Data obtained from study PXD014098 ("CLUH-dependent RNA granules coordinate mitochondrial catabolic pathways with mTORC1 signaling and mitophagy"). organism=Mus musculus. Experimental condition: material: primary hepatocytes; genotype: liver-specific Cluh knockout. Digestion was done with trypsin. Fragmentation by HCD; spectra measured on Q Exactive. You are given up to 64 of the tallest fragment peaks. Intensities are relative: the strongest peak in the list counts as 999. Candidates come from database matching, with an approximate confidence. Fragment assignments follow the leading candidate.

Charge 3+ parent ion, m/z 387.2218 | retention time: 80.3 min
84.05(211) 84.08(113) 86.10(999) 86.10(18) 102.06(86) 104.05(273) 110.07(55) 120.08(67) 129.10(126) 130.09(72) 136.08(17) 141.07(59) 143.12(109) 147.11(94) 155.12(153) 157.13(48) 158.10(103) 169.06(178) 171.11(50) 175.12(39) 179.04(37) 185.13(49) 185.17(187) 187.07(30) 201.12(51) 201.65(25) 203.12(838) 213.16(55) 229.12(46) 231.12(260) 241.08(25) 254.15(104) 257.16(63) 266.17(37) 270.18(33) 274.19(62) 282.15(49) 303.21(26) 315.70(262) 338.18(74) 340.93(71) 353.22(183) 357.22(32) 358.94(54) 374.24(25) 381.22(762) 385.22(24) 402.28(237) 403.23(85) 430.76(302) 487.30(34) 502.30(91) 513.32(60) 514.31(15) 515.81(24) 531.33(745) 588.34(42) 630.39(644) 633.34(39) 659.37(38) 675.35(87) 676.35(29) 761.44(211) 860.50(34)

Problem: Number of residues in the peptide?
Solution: It contains 10 residues.

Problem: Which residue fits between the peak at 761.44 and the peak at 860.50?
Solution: Taking the difference yields 99.06, in agreement with valine (V), residue mass 99.07.

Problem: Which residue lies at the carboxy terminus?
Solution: That is lysine (K).

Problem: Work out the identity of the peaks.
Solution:
  147.11 y1+ +K
  303.21 y2+ +R
  402.28 y3+ +V
  201.65 y3++
  531.33 y4+ +E
  266.17 y4++
  630.39 y5+ +V
  315.70 y5++
  761.44 y6+ +M
  381.22 y6++
  860.50 y7+ +V
  430.76 y7++
  487.30 y8++ +L
  515.81 y9++ +G
  187.07 b2+ +EG
  129.10 y1-H2O+
  130.09 y1-NH3+
  513.32 y4-H2O+
  257.16 y4-H2O++
  169.06 b2-H2O+
  282.15 b3-H2O+
  102.06 a1+
  143.12 int(GL-CO)
  171.11 int(GL)
  185.17 int(LV-CO)
  201.12 int(VE-CO)
  203.12 int(VM-CO)
  213.16 int(LV)
  229.12 int(VE)
  231.12 int(VM)
  270.18 int(GLV)
  385.22 int(EVR)
  84.05 immonium E-H2O
  84.08 immonium K-NH3
  86.10 immonium L/I
  104.05 immonium M

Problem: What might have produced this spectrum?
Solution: EGLVMVEVRK
Chance of being right: 99%
Other candidates: none

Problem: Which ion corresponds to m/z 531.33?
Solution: The peak at m/z 531.33 belongs to y4+, i.e. the last 4 residues (EVRK), charge 1+.

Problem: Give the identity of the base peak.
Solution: The ion immonium L/I gives the peak at m/z 86.10; it corresponds to the immonium ion of leucine or isoleucine.

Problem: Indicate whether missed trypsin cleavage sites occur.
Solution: 1 in total, after R9.

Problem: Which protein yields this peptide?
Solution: Staphylococcal nuclease domain-containing protein 1 (Snd1, Q78PY7), residues 858 to 867.